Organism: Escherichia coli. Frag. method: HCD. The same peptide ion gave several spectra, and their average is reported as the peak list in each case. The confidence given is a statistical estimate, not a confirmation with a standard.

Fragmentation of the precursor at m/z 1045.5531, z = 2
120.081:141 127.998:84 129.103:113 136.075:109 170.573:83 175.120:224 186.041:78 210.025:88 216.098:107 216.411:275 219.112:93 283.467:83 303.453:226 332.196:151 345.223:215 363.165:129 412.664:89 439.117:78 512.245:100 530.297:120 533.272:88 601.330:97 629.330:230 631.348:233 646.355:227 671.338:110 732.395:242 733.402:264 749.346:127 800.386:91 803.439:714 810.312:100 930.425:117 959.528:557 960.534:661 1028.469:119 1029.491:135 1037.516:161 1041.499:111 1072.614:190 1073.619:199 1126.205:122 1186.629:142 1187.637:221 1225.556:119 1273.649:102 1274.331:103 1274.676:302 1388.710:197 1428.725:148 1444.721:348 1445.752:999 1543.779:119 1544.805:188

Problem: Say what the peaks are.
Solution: {"y(8)": 803.439, "y(10) isotope": 960.534, "y(10)": 959.528, "y(15)": 1444.721, "y(7)": 732.395, "y(6)": 631.348, "b(6)-NH3": 629.330, "b(6)": 646.355, "y(1)": 175.120, "y(3)": 345.223, "y(11) isotope": 1073.619, "y(11)": 1072.614, "y(16) isotope": 1544.805, "b(3)": 332.196, "y(12)": 1186.629, "imm(F)": 120.081, "FTN internal": 363.165, "y(5)": 530.297, "y(16)": 1543.779, "y(13)": 1273.649, "b(8)-NH3": 800.386}

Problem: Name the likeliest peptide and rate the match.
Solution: {"LAFTNVGNSNLGVATTGQGIR": "almost certain, 99%"}

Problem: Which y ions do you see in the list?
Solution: y1, y3, y5, y6, y7, y8, y10, y11, y12, y13, y15 and y16.

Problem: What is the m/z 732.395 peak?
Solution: It is y(7) at m/z 732.395: the last 7 residues (TTGQGIR), charge 1+.

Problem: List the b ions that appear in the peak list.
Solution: b3 and b6.